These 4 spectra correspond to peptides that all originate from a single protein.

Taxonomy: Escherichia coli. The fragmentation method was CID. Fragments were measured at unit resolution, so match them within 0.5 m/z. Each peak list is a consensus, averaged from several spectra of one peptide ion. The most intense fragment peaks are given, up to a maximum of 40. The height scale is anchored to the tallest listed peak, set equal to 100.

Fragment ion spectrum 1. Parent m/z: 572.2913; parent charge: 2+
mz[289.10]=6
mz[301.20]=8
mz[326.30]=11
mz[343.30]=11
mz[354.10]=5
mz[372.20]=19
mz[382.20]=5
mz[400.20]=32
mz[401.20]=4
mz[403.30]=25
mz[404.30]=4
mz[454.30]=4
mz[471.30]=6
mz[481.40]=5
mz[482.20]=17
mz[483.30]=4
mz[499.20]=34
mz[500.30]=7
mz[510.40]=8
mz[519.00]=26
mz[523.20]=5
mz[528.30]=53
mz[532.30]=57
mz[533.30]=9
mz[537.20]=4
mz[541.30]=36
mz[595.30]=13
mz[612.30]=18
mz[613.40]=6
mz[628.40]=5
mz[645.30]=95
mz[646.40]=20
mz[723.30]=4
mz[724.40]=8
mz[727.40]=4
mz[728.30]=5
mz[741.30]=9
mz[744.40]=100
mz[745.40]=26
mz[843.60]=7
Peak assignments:
289.10	y3
403.30	y4
532.30	y5
645.30	y6
744.40	y7
843.60	y8
301.20	b3
400.20	b4
499.20	b5
612.30	b6
741.30	b7
628.40	y6-NH3
727.40	y7-NH3
382.20	b4-H2O
481.40	b5-H2O
482.20	b5-NH3
595.30	b6-NH3
723.30	b7-H2O
724.40	b7-NH3
372.20	a4
471.30	a5
401.20	b4 isotope
404.30	y4 isotope
483.30	b5-NH3 isotope
500.30	b5 isotope
533.30	y5 isotope
613.40	b6 isotope
646.40	y6 isotope
745.40	y7 isotope
Candidate peptides:
1. ADNVVLENGGR	very high

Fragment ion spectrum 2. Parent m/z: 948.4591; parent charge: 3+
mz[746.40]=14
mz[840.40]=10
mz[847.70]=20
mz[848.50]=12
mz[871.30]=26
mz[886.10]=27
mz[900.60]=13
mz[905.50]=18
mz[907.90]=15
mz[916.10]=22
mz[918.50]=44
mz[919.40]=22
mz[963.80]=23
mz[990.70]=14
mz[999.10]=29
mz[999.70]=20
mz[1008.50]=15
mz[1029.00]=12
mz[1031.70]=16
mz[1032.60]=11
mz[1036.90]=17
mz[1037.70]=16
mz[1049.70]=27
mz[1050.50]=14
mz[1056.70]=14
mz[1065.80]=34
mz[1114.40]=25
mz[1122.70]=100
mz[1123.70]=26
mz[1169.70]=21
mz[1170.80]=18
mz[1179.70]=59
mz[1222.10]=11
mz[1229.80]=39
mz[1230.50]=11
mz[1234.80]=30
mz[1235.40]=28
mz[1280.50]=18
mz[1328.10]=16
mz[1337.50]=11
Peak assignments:
746.40	y7
918.50	y9
1031.70	y10
1008.50	y18++
1036.90	y19++
1065.80	y20++
1122.70	y21++
1229.80	y23++
1280.50	y24++
1337.50	y25++
963.80	b18++
999.10	b19++
1049.70	b20++
1234.80	b24++
919.40	y9 isotope
1032.60	y10 isotope
Candidate peptides:
1. AVNTTLNGGEQWM[+15.9949]HEGAIATGTVINDK	very high

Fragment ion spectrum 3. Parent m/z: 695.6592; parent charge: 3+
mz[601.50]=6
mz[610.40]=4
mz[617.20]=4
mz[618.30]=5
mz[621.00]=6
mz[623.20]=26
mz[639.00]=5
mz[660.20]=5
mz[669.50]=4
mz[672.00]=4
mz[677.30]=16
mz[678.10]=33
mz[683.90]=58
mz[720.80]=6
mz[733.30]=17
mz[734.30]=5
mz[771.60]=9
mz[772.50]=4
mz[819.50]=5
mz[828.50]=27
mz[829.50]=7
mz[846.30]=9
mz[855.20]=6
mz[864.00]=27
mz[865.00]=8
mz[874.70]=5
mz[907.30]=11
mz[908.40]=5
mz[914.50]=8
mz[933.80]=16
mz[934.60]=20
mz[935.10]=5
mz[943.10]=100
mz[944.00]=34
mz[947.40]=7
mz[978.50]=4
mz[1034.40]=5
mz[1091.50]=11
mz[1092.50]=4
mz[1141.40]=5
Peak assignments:
678.10	y6
907.30	y9
1141.40	y11
720.80	y14++
771.60	y15++
828.50	y16++
864.00	y17++
914.50	y18++
943.10	y19++
618.30	b13++
660.20	y6-H2O
933.80	y19-H2O++
908.40	y9 isotope
Candidate peptides:
1. AEGTANTTVVYAGGDQTVHGH	very high

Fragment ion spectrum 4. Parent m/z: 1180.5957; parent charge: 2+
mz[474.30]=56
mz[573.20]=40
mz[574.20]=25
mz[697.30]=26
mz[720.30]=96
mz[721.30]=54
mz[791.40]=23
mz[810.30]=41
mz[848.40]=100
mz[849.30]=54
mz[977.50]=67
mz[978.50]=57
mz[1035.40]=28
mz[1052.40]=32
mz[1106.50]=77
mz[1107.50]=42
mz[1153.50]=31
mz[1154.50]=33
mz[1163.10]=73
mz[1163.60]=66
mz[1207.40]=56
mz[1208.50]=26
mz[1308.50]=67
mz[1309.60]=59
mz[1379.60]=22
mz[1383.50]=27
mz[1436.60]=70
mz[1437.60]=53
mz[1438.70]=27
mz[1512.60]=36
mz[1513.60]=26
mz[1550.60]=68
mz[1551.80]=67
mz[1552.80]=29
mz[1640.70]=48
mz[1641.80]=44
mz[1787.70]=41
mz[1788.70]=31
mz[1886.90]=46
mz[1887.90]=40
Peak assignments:
474.30	y4
573.20	y5
720.30	y6
791.40	y7
848.40	y8
977.50	y9
1106.50	y10
1207.40	y11
1308.50	y12
1379.60	y13
1436.60	y14
1550.60	y15
697.30	b7
810.30	b8
1052.40	b11
1153.50	b12
1383.50	b14
1512.60	b15
1640.70	b17
1787.70	b18
1886.90	b19
1035.40	b11-NH3
721.30	y6 isotope
849.30	y8 isotope
1107.50	y10 isotope
1208.50	y11 isotope
1309.60	y12 isotope
1437.60	y14 isotope
1513.60	b15 isotope
1641.80	b17 isotope
1788.70	b18 isotope
1887.90	b19 isotope
Candidate peptides:
1. GIQVVEAINGATTEEGAFVQGNR	very high

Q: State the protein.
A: Antigen 43 (flu, P39180).

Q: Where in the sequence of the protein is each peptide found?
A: AVNTTLNGGEQWMHEGAIATGTVINDK (146-172), AEGTANTTVVYAGGDQTVHGH (226-246), ADNVVLENGGR (338-348), GIQVVEAINGATTEEGAFVQGNR (658-680).

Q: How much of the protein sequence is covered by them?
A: Sequence coverage is 8% (82 of 1039 residues).